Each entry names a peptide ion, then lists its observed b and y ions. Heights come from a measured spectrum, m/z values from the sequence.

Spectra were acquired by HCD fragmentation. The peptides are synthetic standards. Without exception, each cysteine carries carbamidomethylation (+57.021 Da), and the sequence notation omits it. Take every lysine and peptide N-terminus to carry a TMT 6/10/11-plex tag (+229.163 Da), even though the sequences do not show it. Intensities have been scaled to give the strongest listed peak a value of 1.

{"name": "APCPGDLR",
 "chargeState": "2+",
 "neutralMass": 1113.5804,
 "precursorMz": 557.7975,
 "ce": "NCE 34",
 "ms2": [[558.291, 1.000, "b3"], [288.203, 0.770, "y2"], [827.392, 0.410, "b6"], [301.207, 0.180, "b1"], [814.388, 0.130, "y7"], [175.119, 0.080, "y1"], [940.476, 0.020, "b7"], [712.365, 0.010, "b5"]]}

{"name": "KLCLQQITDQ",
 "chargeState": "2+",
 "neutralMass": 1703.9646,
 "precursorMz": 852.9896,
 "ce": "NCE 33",
 "ms2": [[615.376, 1.000, "b6 2+"], [779.955, 0.440, "b9 2+"], [671.918, 0.380, "b7 2+"], [551.346, 0.330, "b5 2+"], [722.442, 0.180, "b8 2+"], [147.076, 0.130, "y1"], [262.103, 0.100, "y2"], [587.428, 0.090, "b1"], [1101.685, 0.090, "b5"], [1229.744, 0.090, "b6"], [363.151, 0.060, "y3"], [973.627, 0.060, "b4"], [860.543, 0.040, "b3"], [1342.828, 0.040, "b7"], [476.235, 0.030, "y4"], [700.512, 0.020, "b2"], [604.294, 0.010, "y5"]]}

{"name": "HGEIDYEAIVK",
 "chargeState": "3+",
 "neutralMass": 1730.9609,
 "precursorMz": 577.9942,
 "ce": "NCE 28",
 "ms2": [[475.344, 1.000, "y2"], [537.259, 0.700, "b7 2+"], [572.777, 0.570, "b8 2+"], [376.276, 0.550, "y1"], [391.206, 0.450, "b5 2+"], [588.428, 0.260, "y3"], [472.737, 0.210, "b6 2+"], [659.465, 0.190, "y4"], [781.404, 0.190, "b5"], [1144.547, 0.100, "b8"], [553.293, 0.060, "b3"], [666.377, 0.060, "b4"], [1073.510, 0.050, "b7"], [788.508, 0.040, "y5"], [944.468, 0.040, "b6"], [294.718, 0.030, "y3 2+"], [333.692, 0.030, "b4 2+"], [367.229, 0.030, "b1"], [277.150, 0.020, "b3 2+"], [238.176, 0.010, "y2 2+"], [629.319, 0.010, "b9 2+"]]}

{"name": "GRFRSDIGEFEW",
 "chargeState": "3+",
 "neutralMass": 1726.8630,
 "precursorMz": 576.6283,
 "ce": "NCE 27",
 "ms2": [[762.394, 1.000, "b11 2+"], [624.338, 0.290, "b9 2+"], [697.873, 0.220, "b10 2+"], [474.764, 0.210, "b6 2+"], [205.097, 0.200, "y1"], [559.817, 0.030, "b8 2+"], [780.356, 0.030, "y6"], [334.140, 0.020, "y2"], [481.208, 0.020, "y3"], [531.306, 0.020, "b7 2+"]]}

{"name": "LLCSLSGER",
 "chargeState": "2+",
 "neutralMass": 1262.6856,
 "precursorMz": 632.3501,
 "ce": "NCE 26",
 "ms2": [[175.119, 1.000, "y1"], [1089.581, 0.980, "b8"], [921.446, 0.830, "y8"], [343.254, 0.660, "b1"], [808.362, 0.440, "y7"], [816.485, 0.440, "b5"], [903.517, 0.390, "b6"], [456.338, 0.350, "b2"], [616.369, 0.220, "b3"], [703.401, 0.190, "b4"], [648.331, 0.170, "y6"], [960.539, 0.130, "b7"], [448.215, 0.070, "y4"], [361.183, 0.060, "y3"]]}

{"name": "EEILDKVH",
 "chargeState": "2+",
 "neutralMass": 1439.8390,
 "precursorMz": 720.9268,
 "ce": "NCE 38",
 "ms2": [[643.392, 1.000, "b7 2+"], [829.450, 0.950, "b5"], [593.858, 0.800, "b6 2+"], [612.403, 0.520, "y3"], [488.255, 0.450, "b2"], [156.077, 0.350, "y1"], [601.339, 0.340, "b3"], [359.213, 0.270, "b1"], [714.424, 0.190, "b4"], [840.514, 0.190, "y5"], [727.430, 0.150, "y4"], [953.598, 0.120, "y6"], [1082.641, 0.110, "y7"], [255.145, 0.070, "y2"], [1186.708, 0.060, "b6"]]}

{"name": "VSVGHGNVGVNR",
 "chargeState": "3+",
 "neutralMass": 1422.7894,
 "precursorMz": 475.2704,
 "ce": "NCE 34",
 "ms2": [[715.385, 1.000, "y7"], [445.252, 0.690, "y4"], [440.746, 0.530, "b7 2+"], [355.213, 0.390, "b5 2+"], [383.724, 0.390, "b6 2+"], [658.363, 0.310, "y6"], [572.361, 0.290, "b4"], [426.725, 0.270, "y8 2+"], [544.320, 0.260, "y5"], [175.119, 0.210, "y1"], [455.236, 0.180, "y9 2+"], [518.790, 0.140, "b9 2+"], [490.280, 0.110, "b8 2+"], [416.271, 0.090, "b2"], [388.230, 0.060, "y3"], [504.770, 0.060, "y10 2+"], [515.339, 0.060, "b3"], [568.325, 0.050, "b10 2+"], [709.419, 0.050, "b5"], [852.443, 0.050, "y8"], [289.162, 0.040, "y2"], [625.346, 0.040, "b11 2+"]]}

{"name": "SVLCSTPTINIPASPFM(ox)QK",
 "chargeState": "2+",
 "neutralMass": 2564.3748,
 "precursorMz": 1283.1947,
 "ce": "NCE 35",
 "ms2": [[877.465, 1.000, "b6"], [1150.613, 0.691, "y8"], [1302.693, 0.676, "b10"], [416.271, 0.515, "b2"], [529.355, 0.515, "b3"], [776.417, 0.500, "b5"], [1415.777, 0.456, "b11"], [376.276, 0.441, "y1"], [689.385, 0.441, "b4"], [1075.566, 0.338, "b8"], [317.202, 0.309, "b1"], [895.491, 0.265, "y5"], [504.334, 0.250, "y2"], [1188.650, 0.250, "b9"], [982.523, 0.132, "y6"], [1377.740, 0.103, "y10"], [1688.924, 0.088, "y13"], [651.370, 0.074, "y3"], [1670.898, 0.059, "b14"], [1053.560, 0.044, "y7"], [1263.697, 0.044, "y9"]]}

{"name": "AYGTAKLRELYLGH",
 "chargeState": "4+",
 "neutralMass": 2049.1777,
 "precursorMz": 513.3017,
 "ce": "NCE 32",
 "ms2": [[632.377, 1.000, "b13 3+"], [156.077, 0.400, "y1"], [613.370, 0.170, "b12 3+"], [575.675, 0.130, "b11 3+"], [213.098, 0.080, "y2"], [521.320, 0.040, "b10 3+"], [525.821, 0.040, "b6 2+"], [440.612, 0.020, "b8 3+"], [483.626, 0.020, "b9 3+"], [863.009, 0.020, "b11 2+"], [301.207, 0.010, "b1"], [326.182, 0.010, "y3"], [582.363, 0.010, "b7 2+"]]}